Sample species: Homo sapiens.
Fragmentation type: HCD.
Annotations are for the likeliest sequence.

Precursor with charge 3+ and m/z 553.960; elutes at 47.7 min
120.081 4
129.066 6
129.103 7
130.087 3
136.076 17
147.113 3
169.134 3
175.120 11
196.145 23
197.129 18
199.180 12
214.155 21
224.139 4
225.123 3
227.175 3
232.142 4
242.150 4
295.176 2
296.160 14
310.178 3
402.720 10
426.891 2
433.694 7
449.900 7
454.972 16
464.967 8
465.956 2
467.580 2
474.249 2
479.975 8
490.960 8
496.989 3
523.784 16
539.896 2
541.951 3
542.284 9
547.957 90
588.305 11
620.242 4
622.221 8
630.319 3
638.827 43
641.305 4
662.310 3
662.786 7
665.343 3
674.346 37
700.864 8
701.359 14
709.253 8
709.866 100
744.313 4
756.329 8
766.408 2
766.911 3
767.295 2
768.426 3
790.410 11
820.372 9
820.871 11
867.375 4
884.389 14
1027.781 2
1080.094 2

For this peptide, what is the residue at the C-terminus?
That is arginine (R).

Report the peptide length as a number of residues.
Number of residues: 14.

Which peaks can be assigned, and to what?
175.120	y1
214.155	a2
224.139	b2-H2O
225.123	b2-NH3
242.150	b2
295.176	b3-H2O
296.160	b3-NH3
402.720	y6 2+
449.900	y11 3+
523.784	y8 2+
547.957	precursor-H2O 3+
588.305	y9 2+
630.319	y10-NH3 2+
638.827	y10 2+
674.346	y11 2+
700.864	y12-H2O 2+
701.359	y12-NH3 2+
709.866	y12 2+
766.408	y13 2+
766.911	y13 2+ iso1

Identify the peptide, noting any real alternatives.
1. QIAATELEKEESRR, probability 99%